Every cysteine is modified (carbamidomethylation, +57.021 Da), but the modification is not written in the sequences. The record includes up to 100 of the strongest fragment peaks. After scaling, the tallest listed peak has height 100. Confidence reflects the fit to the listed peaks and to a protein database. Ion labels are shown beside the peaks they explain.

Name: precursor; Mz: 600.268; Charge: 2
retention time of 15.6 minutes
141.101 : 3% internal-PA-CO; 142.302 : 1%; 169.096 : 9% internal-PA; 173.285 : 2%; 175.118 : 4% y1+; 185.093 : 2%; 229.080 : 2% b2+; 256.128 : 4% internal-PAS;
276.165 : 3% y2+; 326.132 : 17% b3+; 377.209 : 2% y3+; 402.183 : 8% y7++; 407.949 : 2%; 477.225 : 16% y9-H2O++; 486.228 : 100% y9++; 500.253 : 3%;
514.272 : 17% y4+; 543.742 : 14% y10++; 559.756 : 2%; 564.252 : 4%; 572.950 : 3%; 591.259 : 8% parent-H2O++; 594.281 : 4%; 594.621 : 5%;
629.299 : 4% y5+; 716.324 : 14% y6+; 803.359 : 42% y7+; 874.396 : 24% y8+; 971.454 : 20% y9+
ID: (ac)-ADPASSDHTTR, 99%
Modified residues: acetylation on the N-terminus
Backbone bonds with an ion: 10 of 10
Neutral mass: 1198.521 Da

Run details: Sample species: Homo sapiens. Protein amino groups acetylated, ubiquitin removed by USP2 catalytic core, freed lysine amines chemically tagged; ubiquitinated peptides isolated by COFRADIC fractionation; LC-MS/MS on Q Exactive. The sample: run type: fraction series; strain: Jurkat; material: cell lysate; extract: ubiquitinated peptides (COFRADIC enrichment); method: Q Exactive. enzyme=trypsin. The fragmentation method was HCD.